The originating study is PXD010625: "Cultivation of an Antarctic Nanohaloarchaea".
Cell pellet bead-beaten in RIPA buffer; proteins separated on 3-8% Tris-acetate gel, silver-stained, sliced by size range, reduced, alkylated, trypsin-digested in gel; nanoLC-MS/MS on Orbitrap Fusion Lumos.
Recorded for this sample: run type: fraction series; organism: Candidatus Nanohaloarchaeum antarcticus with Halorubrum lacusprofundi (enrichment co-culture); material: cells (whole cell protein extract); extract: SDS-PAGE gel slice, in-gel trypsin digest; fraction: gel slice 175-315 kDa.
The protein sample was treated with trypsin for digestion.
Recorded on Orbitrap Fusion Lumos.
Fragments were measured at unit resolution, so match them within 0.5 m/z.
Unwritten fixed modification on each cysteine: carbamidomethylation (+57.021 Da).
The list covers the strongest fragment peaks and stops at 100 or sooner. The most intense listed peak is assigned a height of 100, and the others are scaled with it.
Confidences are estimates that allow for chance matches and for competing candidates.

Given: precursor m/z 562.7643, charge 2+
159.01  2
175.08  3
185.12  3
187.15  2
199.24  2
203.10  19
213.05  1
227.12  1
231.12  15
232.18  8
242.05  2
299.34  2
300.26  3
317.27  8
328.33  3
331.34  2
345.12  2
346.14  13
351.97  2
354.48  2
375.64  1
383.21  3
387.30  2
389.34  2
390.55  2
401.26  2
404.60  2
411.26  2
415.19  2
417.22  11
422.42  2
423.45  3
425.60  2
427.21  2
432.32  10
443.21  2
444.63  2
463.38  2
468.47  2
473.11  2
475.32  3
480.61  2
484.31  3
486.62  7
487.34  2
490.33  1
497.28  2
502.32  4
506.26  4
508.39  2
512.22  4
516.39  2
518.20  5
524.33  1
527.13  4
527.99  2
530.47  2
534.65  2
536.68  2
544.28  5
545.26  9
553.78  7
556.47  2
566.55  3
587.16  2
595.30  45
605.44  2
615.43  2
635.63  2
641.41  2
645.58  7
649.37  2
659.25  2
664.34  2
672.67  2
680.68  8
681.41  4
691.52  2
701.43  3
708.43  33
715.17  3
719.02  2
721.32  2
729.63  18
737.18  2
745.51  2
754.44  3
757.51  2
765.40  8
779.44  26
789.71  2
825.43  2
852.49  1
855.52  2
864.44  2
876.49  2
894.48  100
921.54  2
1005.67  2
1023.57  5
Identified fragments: 175.08 y1 +R; 317.27 y3 +AA; 432.32 y4 +D; 595.30 y5 +Y; 708.43 y6 +L; 779.44 y7 +A; 894.48 y8 +D; 1023.57 y9 +E; 231.12 b2 +TE; 346.14 b3 +D; 417.22 b4 +A; 300.26 y3-NH3; 415.19 y4-NH3; 876.49 y8-H2O; 203.10 a2; 502.32 a5; 553.78 parent-H2O++
Best candidate: TEDALYDAAR
Match confidence: 0.99
PTMs: none
Share of listed intensity explained: 57%
Bond coverage: 8 of 9
Measured neutral mass: 1123.514 Da
Order not shown by the fragments: none